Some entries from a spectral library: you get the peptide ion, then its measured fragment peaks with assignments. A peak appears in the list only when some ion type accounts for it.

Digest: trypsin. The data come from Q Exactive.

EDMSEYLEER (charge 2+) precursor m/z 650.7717
102.055 = 13.8% "a1+"
104.053 = 97.2% "M immonium"
175.119 = 48.3% "y1+"
217.082 = 52.4% "a2+"
227.066 = 40.2% "b2-H2O+"
245.077 = 100.0% "b2+"
304.161 = 43.3% "y2+"
433.201 = 47.4% "y3+"
546.287 = 62.4% "y4+"
709.353 = 97.5% "y5+"
838.388 = 24.5% "y6+"
925.432 = 88.3% "y7+"
1056.455 = 21.4% "y8+"
How sure: 99%

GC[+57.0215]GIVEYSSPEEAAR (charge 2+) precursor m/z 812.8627
175.119 = 16.6% "y1+"
218.059 = 17.3% "b2+"
275.079 = 37.0% "b3+"
672.333 = 24.5% "y6+"
759.352 = 26.1% "y7+"
846.392 = 70.2% "y8+"
1009.463 = 65.3% "y9+"
1138.490 = 37.7% "y10+"
1237.563 = 100.0% "y11+"
How sure: 90%